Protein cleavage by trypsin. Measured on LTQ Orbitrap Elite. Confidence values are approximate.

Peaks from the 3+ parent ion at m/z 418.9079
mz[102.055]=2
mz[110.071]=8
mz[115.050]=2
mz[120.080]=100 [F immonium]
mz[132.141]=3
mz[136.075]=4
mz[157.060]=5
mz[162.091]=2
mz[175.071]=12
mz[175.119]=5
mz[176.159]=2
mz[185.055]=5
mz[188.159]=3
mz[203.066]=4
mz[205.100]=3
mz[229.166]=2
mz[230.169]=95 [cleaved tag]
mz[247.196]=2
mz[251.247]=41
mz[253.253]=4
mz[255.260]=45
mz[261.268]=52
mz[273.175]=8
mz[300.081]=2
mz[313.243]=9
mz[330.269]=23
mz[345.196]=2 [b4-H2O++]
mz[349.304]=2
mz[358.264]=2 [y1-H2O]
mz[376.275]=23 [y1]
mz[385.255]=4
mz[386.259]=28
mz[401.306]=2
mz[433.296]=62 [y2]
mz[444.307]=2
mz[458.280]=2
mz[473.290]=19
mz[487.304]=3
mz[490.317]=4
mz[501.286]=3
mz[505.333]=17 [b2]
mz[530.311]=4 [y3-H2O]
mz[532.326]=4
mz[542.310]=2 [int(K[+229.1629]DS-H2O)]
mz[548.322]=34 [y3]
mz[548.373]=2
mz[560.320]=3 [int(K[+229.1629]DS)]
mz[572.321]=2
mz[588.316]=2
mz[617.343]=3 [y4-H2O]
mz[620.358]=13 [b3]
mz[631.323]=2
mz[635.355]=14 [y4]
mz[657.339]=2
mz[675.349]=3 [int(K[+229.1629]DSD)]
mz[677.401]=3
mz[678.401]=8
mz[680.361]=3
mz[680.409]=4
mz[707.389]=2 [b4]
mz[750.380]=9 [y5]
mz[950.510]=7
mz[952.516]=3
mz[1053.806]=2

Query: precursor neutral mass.
Using (m/z − 1.00728) × 3, the mass is 1253.702 Da.

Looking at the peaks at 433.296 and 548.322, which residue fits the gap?
For a gap of 115.026, the match is aspartate (D), with residue mass 115.027.

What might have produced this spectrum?
FK[+229.1629]DSDGK[+229.1629]
Est. probability: 99%

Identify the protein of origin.
6-phosphogluconate dehydrogenase, decarboxylating (MGAL_10B021916, A0A8B6H4C2), residues 288 to 294.

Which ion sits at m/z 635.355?
Peak m/z 635.355 -> y4: the last 4 residues (SDGK), charge 1+.